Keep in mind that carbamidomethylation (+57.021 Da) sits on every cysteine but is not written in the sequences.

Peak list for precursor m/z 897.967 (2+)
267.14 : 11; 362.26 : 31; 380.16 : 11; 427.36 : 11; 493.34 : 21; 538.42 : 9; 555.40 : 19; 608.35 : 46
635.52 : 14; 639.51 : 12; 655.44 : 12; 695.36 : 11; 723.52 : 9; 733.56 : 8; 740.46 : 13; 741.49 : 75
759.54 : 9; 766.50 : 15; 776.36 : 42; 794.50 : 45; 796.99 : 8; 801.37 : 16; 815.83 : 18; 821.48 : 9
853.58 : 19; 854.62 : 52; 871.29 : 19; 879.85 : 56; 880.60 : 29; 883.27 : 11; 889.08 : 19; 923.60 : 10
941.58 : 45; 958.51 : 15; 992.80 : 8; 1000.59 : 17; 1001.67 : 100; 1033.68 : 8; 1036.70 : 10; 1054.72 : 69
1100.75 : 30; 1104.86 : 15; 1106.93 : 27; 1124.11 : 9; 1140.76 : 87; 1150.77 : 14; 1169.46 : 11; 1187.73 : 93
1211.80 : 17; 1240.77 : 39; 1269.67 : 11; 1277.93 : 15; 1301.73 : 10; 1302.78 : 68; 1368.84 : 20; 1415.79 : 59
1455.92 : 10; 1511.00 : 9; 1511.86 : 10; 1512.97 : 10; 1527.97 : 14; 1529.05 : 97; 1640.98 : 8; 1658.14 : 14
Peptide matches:
- HELLDSVFLWQSGQK[Label:13C(6)15N(2)]	almost certain, 99%
Modified residues: a heavy SILAC label on K15
Chemical formula: C76[13C]6H123N19[15N]2O24
Calculated mass: 1793.9192 Da
Intensity explained: 64%
Bond coverage: 12 of 14
Stretches of unproven order: H1-E2, Q14-K15
Assignments:
ion	m/z
y4	427.36
y5	555.40
y6	741.49
y7	854.62
y8	1001.67
y9	1100.75
y10	1187.73
y11	1302.78
y12	1415.79
y13	1529.05
b2	267.14
b3	380.16
b4	493.34
b5	608.35
b6	695.36
b7	794.50
b8	941.58
b9	1054.72
b10	1240.77
b11	1368.84
b12	1455.92
b13	1512.97
y5-NH3	538.42
y6-H2O	723.52
y13-H2O	1511.00
y13-NH3	1511.86
b3-H2O	362.26
b8-H2O	923.60
b9-H2O	1036.70
a7	766.50
prec-H2O^2	889.08

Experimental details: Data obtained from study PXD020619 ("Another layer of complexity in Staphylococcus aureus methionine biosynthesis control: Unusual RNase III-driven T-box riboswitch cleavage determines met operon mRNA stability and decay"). Origin (species): Staphylococcus aureus subsp. aureus str. Newman. Enzyme: trypsin. Fragment masses are of low resolution, good to about 0.5 m/z.